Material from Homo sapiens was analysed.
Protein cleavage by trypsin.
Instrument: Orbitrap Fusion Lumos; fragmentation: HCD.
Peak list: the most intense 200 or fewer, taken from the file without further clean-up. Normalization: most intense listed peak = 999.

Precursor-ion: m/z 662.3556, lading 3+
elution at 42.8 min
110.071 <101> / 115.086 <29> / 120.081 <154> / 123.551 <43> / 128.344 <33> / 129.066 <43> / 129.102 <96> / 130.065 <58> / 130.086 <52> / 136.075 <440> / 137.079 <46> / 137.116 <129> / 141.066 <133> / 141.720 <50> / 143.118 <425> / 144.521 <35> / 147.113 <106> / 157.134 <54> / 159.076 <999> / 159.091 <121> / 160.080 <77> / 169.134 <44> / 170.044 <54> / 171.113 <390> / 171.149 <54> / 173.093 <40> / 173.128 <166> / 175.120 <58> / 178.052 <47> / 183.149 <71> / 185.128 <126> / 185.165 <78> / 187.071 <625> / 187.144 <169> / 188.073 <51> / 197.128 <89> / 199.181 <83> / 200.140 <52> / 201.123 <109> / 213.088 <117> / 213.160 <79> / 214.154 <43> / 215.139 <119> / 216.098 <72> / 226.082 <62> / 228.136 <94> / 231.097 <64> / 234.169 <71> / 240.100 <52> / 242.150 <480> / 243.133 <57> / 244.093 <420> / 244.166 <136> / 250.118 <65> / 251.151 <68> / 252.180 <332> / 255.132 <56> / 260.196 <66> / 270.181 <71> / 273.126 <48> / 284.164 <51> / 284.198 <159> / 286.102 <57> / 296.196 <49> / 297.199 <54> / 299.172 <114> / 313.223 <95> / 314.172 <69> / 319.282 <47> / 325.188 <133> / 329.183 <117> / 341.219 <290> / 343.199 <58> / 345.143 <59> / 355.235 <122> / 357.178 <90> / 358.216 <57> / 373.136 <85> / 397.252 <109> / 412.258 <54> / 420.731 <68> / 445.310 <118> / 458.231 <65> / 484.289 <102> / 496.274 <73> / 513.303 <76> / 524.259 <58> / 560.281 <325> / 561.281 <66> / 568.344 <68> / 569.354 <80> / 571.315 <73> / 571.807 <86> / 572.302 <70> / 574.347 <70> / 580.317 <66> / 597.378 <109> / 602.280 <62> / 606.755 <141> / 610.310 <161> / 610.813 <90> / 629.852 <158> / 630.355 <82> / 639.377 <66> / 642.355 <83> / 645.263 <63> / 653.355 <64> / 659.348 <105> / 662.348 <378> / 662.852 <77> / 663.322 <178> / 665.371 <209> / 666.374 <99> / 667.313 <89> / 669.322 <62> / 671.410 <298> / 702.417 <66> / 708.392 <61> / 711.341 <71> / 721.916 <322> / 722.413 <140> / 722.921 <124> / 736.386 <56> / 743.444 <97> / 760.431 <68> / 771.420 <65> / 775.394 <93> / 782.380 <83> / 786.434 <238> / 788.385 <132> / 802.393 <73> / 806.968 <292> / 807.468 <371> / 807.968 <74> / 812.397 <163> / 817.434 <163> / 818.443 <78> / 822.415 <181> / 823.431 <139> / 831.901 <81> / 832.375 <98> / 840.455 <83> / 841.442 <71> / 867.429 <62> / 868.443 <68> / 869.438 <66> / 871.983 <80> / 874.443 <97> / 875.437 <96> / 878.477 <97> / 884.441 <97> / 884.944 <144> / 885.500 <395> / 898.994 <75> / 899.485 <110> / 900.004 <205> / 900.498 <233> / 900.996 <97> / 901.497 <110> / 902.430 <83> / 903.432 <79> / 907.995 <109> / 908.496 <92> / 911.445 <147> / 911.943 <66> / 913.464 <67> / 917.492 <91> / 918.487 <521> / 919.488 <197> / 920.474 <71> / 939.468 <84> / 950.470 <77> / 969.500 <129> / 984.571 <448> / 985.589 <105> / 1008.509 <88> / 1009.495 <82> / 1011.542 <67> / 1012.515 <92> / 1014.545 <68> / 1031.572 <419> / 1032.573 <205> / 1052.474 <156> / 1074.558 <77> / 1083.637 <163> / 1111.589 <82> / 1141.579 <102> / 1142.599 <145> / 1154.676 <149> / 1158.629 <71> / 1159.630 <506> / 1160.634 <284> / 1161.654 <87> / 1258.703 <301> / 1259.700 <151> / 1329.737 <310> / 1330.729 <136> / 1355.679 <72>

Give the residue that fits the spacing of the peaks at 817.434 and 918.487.
The residue matching the gap of 101.053 is threonine (T), residue mass 101.048.

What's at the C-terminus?
Lysine, symbol K.

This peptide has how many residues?
Peptide length = 19 residues.

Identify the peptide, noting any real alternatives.
1. DAGEGLLAVQITDQEGK(+8)PK(+8) (almost certain, 99%)

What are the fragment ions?
y2 +PK(+8) 252.180
y4 +GK(+8) 445.310
y5 +E 574.347
y6 +Q 702.417
y7 +D 817.434
y8 +T 918.487
y9 +I 1031.572
y10 +Q 1159.630
y10^2+ 580.317
y11 +V 1258.703
y11^2+ 629.852
y12 +A 1329.737
y12^2+ 665.371
y13^2+ +L 721.916
y15^2+ +GL 806.968
y17^2+ +GE 900.004
b2 +DA 187.071
b3 +G 244.093
b4 +E 373.136
y1-18 137.116
y2-18 234.169
y6-17^2+ 343.199
y9-17 1014.545
y10-17 1142.599
y10-18^2+ 571.315
y10-17^2+ 571.807
b3-18 226.082
a2 159.076
a3 216.098
a4 345.143
internal GLL 284.198
internal AVQ 299.172
internal VQI 341.219
internal GLLA 355.235
internal GEGL 357.178
internal LAVQ 412.258
a2 isotope 160.080
b2 isotope 188.073
y11^2+ isotope 630.355
y13^2+ isotope 722.413
y13^2+ 2nd isotope 722.921
y15^2+ isotope 807.468
y15^2+ 2nd isotope 807.968
y7 isotope 818.443
y17^2+ isotope 900.498
y17^2+ 2nd isotope 900.996
y17^2+ 3rd isotope 901.497
y8 isotope 919.488
y9 isotope 1032.573
y10 isotope 1160.634
y11 isotope 1259.700
y12 isotope 1330.729